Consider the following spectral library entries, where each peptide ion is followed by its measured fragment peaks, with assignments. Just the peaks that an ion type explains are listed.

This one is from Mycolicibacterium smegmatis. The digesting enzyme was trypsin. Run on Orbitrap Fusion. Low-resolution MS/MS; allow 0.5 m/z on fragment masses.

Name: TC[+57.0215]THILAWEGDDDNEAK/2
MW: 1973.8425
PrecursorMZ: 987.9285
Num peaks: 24
129.19 30 y1-H2O
147.10 17 y1
218.17 27 y2
347.33 25 y3
363.24 14 b3
461.24 41 y4
462.28 18 y4 M+1
472.17 45 a4
482.19 25 b4-H2O
500.19 100 b4
501.14 33 b4 M+1
576.31 21 y5
585.32 36 a5 or b10^2
613.31 50 b5
691.16 17 y6
726.32 35 b6
797.39 34 b7
863.30 24 y8
1178.53 28 y10
1179.54 21 y10 M+1
1231.51 15 y11-H2O
1249.57 30 y11
1250.55 14 y11 M+1
1362.52 27 y12
Estimated confidence: near certain

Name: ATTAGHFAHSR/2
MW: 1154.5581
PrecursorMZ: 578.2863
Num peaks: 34
145.08 23 a2
155.07 17 b2-H2O
173.10 23 b2
175.20 40 y1
256.06 42 b3-H2O
262.17 17 y2
274.16 7 b3
327.16 11 b4-H2O
377.81 59 y6^2
382.22 10 y3-NH3
399.23 25 y3
406.34 39 y7^2
441.92 45 y8^2
470.30 65 y4
471.32 12 y4 M+1
492.36 71 y9^2
539.25 16 b6
542.97 35 y10^2
569.50 38 precursor-H2O^2
600.38 7 y5-NH3
617.33 92 y5
618.20 21 y5 M+1
686.36 9 b7
754.41 39 y6
755.44 11 y6 M+1
757.46 5 b8
793.40 5 y7-H2O
811.45 100 y7
812.42 24 y7 M+1
865.47 5 y8-NH3
882.52 48 y8
883.53 13 y8 M+1
983.50 38 y9
984.51 16 y9 M+1
Estimated confidence: near certain

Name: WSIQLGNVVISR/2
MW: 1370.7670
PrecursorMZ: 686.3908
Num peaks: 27
175.09 12 y1
245.06 7 y2-NH3
246.12 13 a2
256.11 26 b2-H2O
262.14 15 y2
274.16 32 b2
369.21 27 b3-H2O
375.18 13 y3
387.27 8 b3
474.30 20 y4
497.30 5 b4-H2O
515.26 10 b4
549.78 7 y10^2
573.38 10 y5
744.45 100 y7
745.42 18 y7 M+1
839.53 6 y8-H2O
857.52 91 y8
858.56 19 y8 M+1
967.71 6 y9-H2O
968.61 16 y9-NH3
985.60 63 y9
986.56 18 y9 M+1
1098.69 26 y10
1099.72 11 y10 M+1
1185.72 22 y11
1186.72 9 y11 M+1
Estimated confidence: near certain

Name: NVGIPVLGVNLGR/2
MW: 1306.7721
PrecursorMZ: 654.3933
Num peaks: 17
175.05 8 y1
186.16 25 a2
197.09 8 b2-NH3
214.15 64 b2
232.30 4 y2
271.20 41 b3
384.25 4 b4
615.41 6 y6
675.40 7 b7-H2O
728.39 8 y7
750.57 4 b8
907.64 4 y9-NH3
924.59 100 y9
925.53 29 y9 M+1
1037.74 3 y10
1094.66 6 y11
1095.77 4 y11 M+1
Estimated confidence: near certain